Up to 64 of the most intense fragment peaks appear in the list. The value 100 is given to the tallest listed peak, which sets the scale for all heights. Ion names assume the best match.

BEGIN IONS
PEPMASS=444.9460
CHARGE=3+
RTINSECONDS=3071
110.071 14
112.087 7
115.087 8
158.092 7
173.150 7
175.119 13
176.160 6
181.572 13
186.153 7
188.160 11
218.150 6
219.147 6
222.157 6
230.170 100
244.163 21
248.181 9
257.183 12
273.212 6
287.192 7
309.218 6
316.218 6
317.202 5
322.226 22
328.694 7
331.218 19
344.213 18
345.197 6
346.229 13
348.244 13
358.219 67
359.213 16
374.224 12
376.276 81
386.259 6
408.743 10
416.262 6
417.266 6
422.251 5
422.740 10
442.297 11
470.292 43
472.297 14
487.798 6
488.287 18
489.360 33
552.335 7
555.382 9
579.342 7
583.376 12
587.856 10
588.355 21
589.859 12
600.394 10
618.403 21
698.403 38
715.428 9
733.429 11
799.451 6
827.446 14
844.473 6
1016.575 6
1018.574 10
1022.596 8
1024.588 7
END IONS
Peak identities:
ion	m/z
immonium R-NH3	112.09
intact tag	230.17
b2^2	244.16
b1	331.22
b4^2	358.22
y1	376.28
b5^2	422.74
b2-NH3	470.29
y2	489.36
b3-NH3	583.38
y3-H2O	600.39
y3	618.40
b4-NH3	698.40
b4	715.43
y4	733.43
b5-NH3	827.45
b5	844.47
Top candidate: [TMT6plex]-TRLDELK[TMT6plex]
How sure: almost certain
Close rivals: none
Monoisotopic mass: 1331.8178 Da
Precursor error: -1.3 ppm
Matched intensity: 53%
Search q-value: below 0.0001

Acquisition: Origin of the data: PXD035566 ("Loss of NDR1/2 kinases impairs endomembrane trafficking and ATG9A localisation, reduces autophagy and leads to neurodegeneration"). This one is from Mus musculus. Sample details: strain: C57BL/6J background; material: hippocampus; time: postnatal day 20; extract: total proteome (phospho-enrichment flow-through), high-pH reversed-phase fraction; tmt mix: 5 control and 5 Ndr1/2 double knockout hippocampi; fraction: high-pH fraction 4. The digestion used trypsin. Mass spectrometer Orbitrap Eclipse, fragmentation HCD.